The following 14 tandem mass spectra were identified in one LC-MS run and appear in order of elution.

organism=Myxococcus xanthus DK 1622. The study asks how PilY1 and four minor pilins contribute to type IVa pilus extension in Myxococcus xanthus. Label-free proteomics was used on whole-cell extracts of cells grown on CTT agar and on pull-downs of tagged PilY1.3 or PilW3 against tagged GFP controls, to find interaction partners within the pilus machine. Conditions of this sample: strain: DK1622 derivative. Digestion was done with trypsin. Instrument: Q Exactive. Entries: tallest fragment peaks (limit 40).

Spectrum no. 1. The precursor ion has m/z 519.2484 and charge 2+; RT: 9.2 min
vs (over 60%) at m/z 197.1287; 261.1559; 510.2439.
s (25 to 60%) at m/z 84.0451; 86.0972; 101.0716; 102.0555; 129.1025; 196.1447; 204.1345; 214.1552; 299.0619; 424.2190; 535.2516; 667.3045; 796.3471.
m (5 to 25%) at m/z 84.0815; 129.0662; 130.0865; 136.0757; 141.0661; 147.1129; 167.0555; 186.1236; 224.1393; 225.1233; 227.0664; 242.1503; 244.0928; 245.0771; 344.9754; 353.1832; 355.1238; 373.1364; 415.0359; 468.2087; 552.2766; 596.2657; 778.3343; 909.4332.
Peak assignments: 147.11: y1 | 204.13: y2 | 261.16: y3 | 424.22: y4 | 552.28: y5 | 667.30: y6 | 796.35: y7 | 909.43: y8 | 242.15: b2 | 129.10: y1-H2O | 130.09: y1-NH3 | 186.12: y2-H2O | 535.25: y5-NH3 | 778.33: y7-H2O | 224.14: b2-H2O | 225.12: b2-NH3 | 353.18: b3-H2O | 468.21: b4-H2O | 596.27: b5-H2O | 101.07: a1 | 214.16: a2 | 510.24: precursor-H2O++ | 227.07: internal ED-H2O | 244.09: internal DQ | 245.08: internal ED | 355.12: internal EDQ-H2O | 373.14: internal EDQ | 84.05: Imm-E-H2O | 84.08: Imm-K-NH3 | 86.10: Imm-L/I | 102.06: Imm-E | 136.08: Imm-Y
Rank 1: QLEDQYGGK (confidence 99%)
Theoretical neutral mass: 1036.4825 Da
Bonds covered: 8 of 8
Residues the ladder does not order: none

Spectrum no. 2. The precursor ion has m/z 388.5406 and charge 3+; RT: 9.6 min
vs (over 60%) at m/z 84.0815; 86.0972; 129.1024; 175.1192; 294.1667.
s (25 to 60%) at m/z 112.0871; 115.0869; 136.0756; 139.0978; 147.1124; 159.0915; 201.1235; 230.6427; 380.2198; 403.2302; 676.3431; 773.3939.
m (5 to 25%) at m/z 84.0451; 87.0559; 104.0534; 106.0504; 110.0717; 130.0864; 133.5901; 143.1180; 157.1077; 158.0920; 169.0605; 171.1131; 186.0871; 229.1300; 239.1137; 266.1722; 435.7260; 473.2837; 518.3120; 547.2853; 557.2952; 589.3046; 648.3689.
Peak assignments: 175.12: y1 | 403.23: y3 | 589.30: y4 | 676.34: y5 | 773.39: y6 | 435.73: y7++ | 294.17: b2 | 157.11: y1-H2O | 158.09: y1-NH3 | 557.30: b5-H2O | 266.17: a2 | 84.05: Imm-E-H2O | 110.07: Imm-H | 112.09: Imm-R-NH3 | 159.09: Imm-W
Rank 1: RHPPSWVER (confidence 99%)
Theoretical neutral mass: 1162.5996 Da
Bonds covered: 6 of 8
Residues the ladder does not order: R1-H2, V7-E8

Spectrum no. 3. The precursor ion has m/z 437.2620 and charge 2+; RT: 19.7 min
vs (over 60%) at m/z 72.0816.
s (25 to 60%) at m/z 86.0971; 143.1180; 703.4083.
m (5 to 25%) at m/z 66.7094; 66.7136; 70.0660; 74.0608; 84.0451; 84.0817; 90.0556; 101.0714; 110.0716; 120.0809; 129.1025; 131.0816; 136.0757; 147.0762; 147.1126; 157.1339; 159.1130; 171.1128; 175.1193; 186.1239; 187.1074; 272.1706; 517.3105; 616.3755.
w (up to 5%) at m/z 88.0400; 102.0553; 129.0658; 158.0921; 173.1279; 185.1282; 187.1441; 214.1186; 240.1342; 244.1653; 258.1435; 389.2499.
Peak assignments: 175.12: y1 | 389.25: y3 | 517.31: y4 | 616.38: y5 | 703.41: y6 | 171.11: b2 | 258.14: b3 | 158.09: y1-NH3 | 240.13: b3-H2O | 143.12: a2 | 159.11: internal VS-CO | 187.11: internal VS | 72.08: Imm-V | 74.06: Imm-T | 84.05: Imm-Q-NH3 | 86.10: Imm-L/I | 101.07: Imm-Q
Rank 1: AVSVQLTR (confidence 99%)
Theoretical neutral mass: 872.5080 Da
Bonds covered: 5 of 7
Residues the ladder does not order: A1-V2, L6-T7

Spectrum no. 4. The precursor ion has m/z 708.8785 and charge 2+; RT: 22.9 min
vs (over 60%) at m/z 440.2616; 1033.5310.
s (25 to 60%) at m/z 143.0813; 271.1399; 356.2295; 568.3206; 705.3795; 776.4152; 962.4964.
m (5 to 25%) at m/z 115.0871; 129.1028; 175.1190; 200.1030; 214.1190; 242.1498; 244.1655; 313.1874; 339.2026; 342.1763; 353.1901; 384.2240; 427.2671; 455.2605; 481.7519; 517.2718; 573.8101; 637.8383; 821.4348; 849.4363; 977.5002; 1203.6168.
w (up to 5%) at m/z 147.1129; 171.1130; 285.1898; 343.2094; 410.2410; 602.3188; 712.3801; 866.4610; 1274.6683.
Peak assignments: 175.12: y1 | 343.21: y3 | 440.26: y4 | 568.32: y5 | 705.38: y6 | 776.42: y7 | 962.50: y8 | 481.75: y8++ | 1033.53: y9 | 517.27: y9++ | 573.81: y10++ | 602.32: y11++ | 1274.67: y12 | 637.84: y12++ | 143.08: b2 | 214.12: b3 | 271.14: b4 | 384.22: b5 | 455.26: b6 | 712.38: b8 | 849.44: b9 | 977.50: b10 | 115.09: a2 | 356.23: a5 | 427.27: a6 | 171.11: internal GI | 200.10: internal AAG | 242.15: internal AGI | 313.19: internal AAGI
Rank 1: AAAGIAWAHQPPAR (confidence 99%)
Theoretical neutral mass: 1415.7422 Da
Bonds covered: 11 of 13
Residues the ladder does not order: P12-A13

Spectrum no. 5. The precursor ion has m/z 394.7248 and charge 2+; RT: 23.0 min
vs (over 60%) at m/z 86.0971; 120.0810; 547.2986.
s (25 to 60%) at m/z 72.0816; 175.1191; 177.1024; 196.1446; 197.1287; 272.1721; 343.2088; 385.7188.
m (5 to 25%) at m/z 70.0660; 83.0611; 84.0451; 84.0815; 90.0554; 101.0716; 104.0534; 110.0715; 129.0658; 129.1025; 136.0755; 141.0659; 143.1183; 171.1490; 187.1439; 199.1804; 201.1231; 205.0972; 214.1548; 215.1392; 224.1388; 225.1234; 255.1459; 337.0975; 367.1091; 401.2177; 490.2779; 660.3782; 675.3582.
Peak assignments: 175.12: y1 | 272.17: y2 | 343.21: y3 | 490.28: y4 | 547.30: y5 | 660.38: y6 | 255.15: y2-NH3 | 224.14: b2-H2O | 225.12: b2-NH3 | 101.07: a1 | 214.15: a2 | 385.72: precursor-H2O++ | 177.10: internal GF-CO | 205.10: internal GF | 70.07: Imm-P | 84.05: Imm-Q-NH3 | 86.10: Imm-L/I | 120.08: Imm-F
Rank 1: QLGFAPR (confidence 99%)
Theoretical neutral mass: 787.4341 Da
Bonds covered: 6 of 6
Residues the ladder does not order: none

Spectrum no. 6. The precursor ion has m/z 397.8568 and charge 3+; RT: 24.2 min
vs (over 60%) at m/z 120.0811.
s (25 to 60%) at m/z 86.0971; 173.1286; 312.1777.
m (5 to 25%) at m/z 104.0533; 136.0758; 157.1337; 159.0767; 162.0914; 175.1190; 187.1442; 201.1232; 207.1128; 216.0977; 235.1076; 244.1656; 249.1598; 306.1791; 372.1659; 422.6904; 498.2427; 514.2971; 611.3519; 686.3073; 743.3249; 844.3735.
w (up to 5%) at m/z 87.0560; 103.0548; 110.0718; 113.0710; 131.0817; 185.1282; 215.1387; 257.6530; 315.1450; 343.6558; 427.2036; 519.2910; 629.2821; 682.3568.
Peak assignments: 175.12: y1 | 312.18: y2 | 427.20: y3 | 498.24: y4 | 629.28: y5 | 315.15: y5++ | 686.31: y6 | 343.66: y6++ | 743.32: y7 | 372.17: y7++ | 844.37: y8 | 422.69: y8++ | 235.11: b2 | 207.11: a2 | 131.08: internal TG-CO | 159.08: internal TG | 173.13: internal SI-CO | 187.14: internal IT-CO | 201.12: internal SI | 215.14: internal IT | 216.10: internal TGG | 86.10: Imm-L/I | 104.05: Imm-M | 110.07: Imm-H | 120.08: Imm-F
Rank 1: FSITGGMADHR (confidence 99%)
Theoretical neutral mass: 1190.5502 Da
Bonds covered: 9 of 10
Residues the ladder does not order: F1-S2

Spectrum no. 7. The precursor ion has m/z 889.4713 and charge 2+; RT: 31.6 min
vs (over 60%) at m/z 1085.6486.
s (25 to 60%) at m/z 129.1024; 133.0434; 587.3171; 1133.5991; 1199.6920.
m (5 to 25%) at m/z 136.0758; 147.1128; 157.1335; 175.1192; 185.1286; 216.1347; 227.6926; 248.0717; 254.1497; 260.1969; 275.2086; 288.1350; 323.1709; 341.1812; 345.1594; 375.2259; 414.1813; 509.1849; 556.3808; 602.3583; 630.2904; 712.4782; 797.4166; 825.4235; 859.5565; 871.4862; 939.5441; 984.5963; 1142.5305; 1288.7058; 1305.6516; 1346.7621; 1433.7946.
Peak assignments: 147.11: y1 | 275.21: y2 | 556.38: y5 | 712.48: y6 | 859.56: y7 | 1085.65: y9 | 1199.69: y10 | 1346.76: y11 | 1433.79: y12 | 797.42: y13++ | 185.13: b2 | 345.16: b3 | 129.10: y1-H2O | 414.18: b4-H2O | 157.13: a2 | 248.07: internal C[Carbamidomethyl]S | 509.18: internal C[Carbamidomethyl]SFN | 133.04: Imm-C(cam)
Rank 1: ALC[Carbamidomethyl]SFNPEFRPALKK (confidence 99%)
Theoretical neutral mass: 1776.9345 Da
Bonds covered: 10 of 14
Residues the ladder does not order: A1-L2, P7-E8, P11-L13

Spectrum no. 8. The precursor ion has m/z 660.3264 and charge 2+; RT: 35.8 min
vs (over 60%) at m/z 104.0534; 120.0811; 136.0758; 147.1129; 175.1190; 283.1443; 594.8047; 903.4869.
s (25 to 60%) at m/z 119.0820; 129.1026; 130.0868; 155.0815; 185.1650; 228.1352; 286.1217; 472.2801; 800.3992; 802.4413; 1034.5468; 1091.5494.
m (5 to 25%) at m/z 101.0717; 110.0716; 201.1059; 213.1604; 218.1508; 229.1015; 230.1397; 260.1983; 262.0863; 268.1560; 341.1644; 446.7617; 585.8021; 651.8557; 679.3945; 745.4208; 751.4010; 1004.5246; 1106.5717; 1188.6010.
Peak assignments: 175.12: y1 | 745.42: y6 | 802.44: y7 | 903.49: y8 | 1091.55: y10 | 1188.60: y11 | 594.80: y11++ | 229.10: b2 | 286.12: b3 | 585.80: y11-H2O++ | 201.11: a2 | 155.08: internal PG | 101.07: Imm-Q | 104.05: Imm-M
Rank 1: MPGMTGSELLQR (confidence 99%)
Theoretical neutral mass: 1318.6373 Da
Bonds covered: 7 of 11
Residues the ladder does not order: S7-Q11

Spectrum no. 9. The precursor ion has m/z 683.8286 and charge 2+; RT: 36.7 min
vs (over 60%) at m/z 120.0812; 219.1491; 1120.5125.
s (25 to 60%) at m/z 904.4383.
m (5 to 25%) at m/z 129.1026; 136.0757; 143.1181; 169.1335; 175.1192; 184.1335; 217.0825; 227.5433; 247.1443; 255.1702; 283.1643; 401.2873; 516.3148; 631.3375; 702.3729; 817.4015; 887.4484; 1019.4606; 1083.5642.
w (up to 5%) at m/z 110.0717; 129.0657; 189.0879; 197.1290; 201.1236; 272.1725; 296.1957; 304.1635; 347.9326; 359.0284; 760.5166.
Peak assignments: 175.12: y1 | 401.29: y3 | 516.31: y4 | 631.34: y5 | 702.37: y6 | 817.40: y7 | 904.44: y8 | 1019.46: y9 | 1120.51: y10 | 247.14: b2 | 219.15: a2 | 189.09: internal TD-CO | 201.12: internal VT | 217.08: internal TD | 120.08: Imm-F
Rank 1: FVTDSDADDILR (confidence 99%)
Theoretical neutral mass: 1365.6412 Da
Bonds covered: 9 of 11
Residues the ladder does not order: F1-V2

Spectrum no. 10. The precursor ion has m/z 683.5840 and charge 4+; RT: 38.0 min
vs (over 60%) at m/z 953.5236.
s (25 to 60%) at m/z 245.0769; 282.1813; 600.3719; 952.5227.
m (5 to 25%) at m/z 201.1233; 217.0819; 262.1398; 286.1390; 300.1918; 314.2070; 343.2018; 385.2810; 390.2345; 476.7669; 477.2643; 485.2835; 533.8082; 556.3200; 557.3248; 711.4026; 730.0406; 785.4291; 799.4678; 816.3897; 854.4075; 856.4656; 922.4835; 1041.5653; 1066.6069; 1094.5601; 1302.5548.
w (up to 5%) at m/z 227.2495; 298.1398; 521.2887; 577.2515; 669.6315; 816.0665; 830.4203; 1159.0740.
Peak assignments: 262.14: y2 | 390.23: y3 | 600.37: y5 | 799.47: y7 | 1041.57: y9 | 521.29: y9++ | 830.42: y14++ | 922.48: y16++ | 1094.56: y19++ | 730.04: y19+++ | 1159.07: y20++ | 816.07: y21+++ | 854.41: y22+++ | 286.14: b3 | 711.40: y6-NH3
Rank 1: GLDEESEQALRDEFANQAQPLKDK (confidence 90%)
Theoretical neutral mass: 2730.3097 Da
Bonds covered: 11 of 23
Residues the ladder does not order: G1-L2, S6-Q8, A9-L10, R11-A15, N16-Q17, A18-Q19, P20-L21, D23-K24

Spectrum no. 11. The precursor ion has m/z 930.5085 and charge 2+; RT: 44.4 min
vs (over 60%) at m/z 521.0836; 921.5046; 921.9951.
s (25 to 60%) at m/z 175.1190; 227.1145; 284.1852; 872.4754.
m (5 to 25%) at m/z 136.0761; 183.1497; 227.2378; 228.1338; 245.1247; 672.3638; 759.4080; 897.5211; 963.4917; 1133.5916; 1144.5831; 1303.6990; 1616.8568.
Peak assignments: 175.12: y1 | 759.41: y8 | 963.49: y10 | 1133.59: y12 | 1303.70: y14 | 1616.86: y17 | 897.52: b9 | 672.36: b14++ | 245.12: y2-NH3 | 227.11: b2-NH3 | 921.50: precursor-H2O++ | 922.00: precursor-NH3++ | 228.13: internal AVG
Rank 1: SREALGLAVGFGNAVGVSR (confidence 90%)
Theoretical neutral mass: 1859.0013 Da
Bonds covered: 7 of 18
Residues the ladder does not order: S1-R2, E3-L5, G6-L7, A8-V9, G10-F11, G12-A14, V15-S18

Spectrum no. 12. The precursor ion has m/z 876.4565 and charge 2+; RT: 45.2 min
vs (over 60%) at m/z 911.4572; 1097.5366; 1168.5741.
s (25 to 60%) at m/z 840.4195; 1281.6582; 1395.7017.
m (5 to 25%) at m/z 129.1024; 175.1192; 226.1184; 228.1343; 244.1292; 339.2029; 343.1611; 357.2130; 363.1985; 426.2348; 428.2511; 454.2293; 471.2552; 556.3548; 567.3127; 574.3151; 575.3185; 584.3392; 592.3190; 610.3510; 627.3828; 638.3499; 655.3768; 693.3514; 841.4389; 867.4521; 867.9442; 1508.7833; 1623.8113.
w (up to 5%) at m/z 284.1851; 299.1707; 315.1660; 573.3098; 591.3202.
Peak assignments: 175.12: y1 | 363.20: y3 | 693.35: y6 | 840.42: y7 | 911.46: y8 | 1097.54: y9 | 1168.57: y10 | 1281.66: y11 | 1395.70: y12 | 1508.78: y13 | 1623.81: y14 | 244.13: b2 | 357.21: b3 | 471.26: b4 | 584.34: b5 | 655.38: b6 | 226.12: b2-H2O | 339.20: b3-H2O | 454.23: b4-NH3 | 567.31: b5-NH3 | 638.35: b6-NH3 | 627.38: a6 | 867.45: precursor-H2O++ | 867.94: precursor-NH3++ | 228.13: internal IN | 299.17: internal NLA | 343.16: internal DIN
Rank 1: KDINLAWAFTTQSTR (confidence 99%)
Theoretical neutral mass: 1750.9002 Da
Bonds covered: 11 of 14
Residues the ladder does not order: T10-Q12, S13-T14

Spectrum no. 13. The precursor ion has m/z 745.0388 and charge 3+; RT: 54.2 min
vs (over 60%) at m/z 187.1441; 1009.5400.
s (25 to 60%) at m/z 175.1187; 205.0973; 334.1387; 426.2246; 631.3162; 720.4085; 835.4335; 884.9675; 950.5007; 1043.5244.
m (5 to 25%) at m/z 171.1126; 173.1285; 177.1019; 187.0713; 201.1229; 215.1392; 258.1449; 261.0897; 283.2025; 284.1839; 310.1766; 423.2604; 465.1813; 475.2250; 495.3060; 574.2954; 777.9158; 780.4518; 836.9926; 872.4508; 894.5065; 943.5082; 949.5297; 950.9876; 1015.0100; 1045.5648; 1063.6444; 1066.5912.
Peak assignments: 175.12: y1 | 475.23: y5 | 574.30: y6 | 631.32: y7 | 872.45: y9 | 943.51: y10 | 720.41: y15++ | 777.92: y16++ | 835.43: y17++ | 884.97: y18++ | 950.50: y19++ | 1015.01: y20++ | 1043.52: y21++ | 205.10: b2 | 334.14: b3 | 465.18: b4 | 177.10: a2 | 171.11: internal GL | 187.07: internal GE | 261.09: internal EM
Rank 1: FGEMVDDLRGGLAQLGVGAGDR (confidence 99%)
Theoretical neutral mass: 2232.0957 Da
Bonds covered: 13 of 21
Residues the ladder does not order: L8-L12, Q14-L15, G18-D21

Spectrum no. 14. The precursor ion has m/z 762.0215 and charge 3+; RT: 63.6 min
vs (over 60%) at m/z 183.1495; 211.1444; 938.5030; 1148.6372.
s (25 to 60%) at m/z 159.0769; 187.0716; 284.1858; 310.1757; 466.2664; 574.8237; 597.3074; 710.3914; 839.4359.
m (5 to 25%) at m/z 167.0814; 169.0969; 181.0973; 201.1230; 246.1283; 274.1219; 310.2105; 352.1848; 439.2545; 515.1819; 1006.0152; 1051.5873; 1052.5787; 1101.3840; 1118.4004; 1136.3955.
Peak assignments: 310.18: y2 | 466.27: y4 | 597.31: y5 | 710.39: y6 | 839.44: y7 | 938.50: y8 | 1051.59: y9 | 1148.64: y10 | 574.82: y10++ | 187.07: b2 | 1118.40: b11-H2O | 159.08: a2 | 169.10: internal AP | 183.15: internal PL-CO | 211.14: internal PL | 310.21: internal PLV | 439.25: internal PLVE
Rank 1: DANGDEC[Carbamidomethyl]TTTAPLVELMGVYK (confidence 90%)
Theoretical neutral mass: 2283.0399 Da
Bonds covered: 9 of 20
Residues the ladder does not order: D1-A2, N3-A11, G18-V19, Y20-K21